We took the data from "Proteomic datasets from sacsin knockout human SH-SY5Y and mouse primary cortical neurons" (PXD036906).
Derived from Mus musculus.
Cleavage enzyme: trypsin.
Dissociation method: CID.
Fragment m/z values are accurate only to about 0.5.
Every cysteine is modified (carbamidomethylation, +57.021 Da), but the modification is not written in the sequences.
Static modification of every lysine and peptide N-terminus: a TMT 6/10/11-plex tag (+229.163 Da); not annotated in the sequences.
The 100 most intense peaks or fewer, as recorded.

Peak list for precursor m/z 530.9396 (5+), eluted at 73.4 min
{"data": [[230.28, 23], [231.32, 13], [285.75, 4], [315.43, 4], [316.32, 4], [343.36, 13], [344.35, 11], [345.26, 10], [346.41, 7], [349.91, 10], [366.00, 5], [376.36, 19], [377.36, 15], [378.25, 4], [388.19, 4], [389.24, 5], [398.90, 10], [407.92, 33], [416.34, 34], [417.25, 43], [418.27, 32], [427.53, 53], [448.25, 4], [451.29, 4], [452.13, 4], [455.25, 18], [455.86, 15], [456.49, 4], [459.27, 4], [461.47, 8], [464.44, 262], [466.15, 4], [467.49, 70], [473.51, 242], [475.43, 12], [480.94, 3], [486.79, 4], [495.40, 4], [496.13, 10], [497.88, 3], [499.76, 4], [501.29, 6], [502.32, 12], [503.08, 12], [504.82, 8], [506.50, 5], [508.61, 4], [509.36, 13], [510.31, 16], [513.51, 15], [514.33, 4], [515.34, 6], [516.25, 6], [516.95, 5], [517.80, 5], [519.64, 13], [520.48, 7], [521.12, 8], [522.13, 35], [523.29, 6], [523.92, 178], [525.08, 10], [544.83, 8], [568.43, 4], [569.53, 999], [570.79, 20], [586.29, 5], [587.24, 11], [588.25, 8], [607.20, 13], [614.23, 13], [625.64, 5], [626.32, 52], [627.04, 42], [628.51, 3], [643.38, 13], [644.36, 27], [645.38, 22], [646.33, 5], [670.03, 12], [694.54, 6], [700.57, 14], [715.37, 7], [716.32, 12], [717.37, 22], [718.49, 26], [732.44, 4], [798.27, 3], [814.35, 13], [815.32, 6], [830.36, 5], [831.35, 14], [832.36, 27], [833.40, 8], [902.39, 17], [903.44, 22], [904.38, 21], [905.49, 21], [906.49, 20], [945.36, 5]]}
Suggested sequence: ALTESTLPKPVQKPPK [98%]
Modified residues: only the fixed ones
Theoretical neutral mass: 2649.6604 Da
Error: +0.4 ppm
Matched intensity: 54%
Backbone bonds with an ion: 6 of 15
Source protein: Double-stranded RNA-binding protein Staufen homolog 2 (Stau2, Q8CJ67)
Location: 69-84
Observed mass: 2649.662 Da
Fragment ions:
mz,ion
473.51,y2
464.44,y4(2+)
569.53,y9(3+)
644.36,b4
832.36,b6
522.13,b8(2+)
833.40,b6 M+1